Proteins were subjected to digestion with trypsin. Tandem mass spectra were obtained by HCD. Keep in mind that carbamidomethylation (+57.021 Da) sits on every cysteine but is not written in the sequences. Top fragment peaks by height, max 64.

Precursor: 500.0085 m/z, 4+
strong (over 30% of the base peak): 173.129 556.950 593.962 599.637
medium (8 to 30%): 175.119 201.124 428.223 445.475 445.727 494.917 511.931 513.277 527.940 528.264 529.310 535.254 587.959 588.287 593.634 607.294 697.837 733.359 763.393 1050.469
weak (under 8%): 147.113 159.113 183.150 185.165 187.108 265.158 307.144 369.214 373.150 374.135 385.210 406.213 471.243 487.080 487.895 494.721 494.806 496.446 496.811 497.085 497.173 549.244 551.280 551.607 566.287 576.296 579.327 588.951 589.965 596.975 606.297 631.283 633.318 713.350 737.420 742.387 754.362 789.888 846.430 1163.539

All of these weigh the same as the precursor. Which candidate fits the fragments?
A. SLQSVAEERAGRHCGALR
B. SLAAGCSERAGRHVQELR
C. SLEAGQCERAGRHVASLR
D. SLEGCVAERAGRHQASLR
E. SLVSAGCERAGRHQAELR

Best fit: A

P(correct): 0.99
Assignments: 175.119: y1, 576.296: y5, 713.350: y6, 385.210: y10³⁺, 428.223: y11³⁺, 471.243: y12³⁺, 494.917: y13³⁺, 527.940: y14³⁺, 556.950: y15³⁺, 599.637: y16³⁺, 201.124: b2, 633.318: y11-NH3²⁺, 697.837: y12-NH3²⁺, 733.359: y13-NH3²⁺, 173.129: a2, 159.113: SV-CO internal, 187.108: SV internal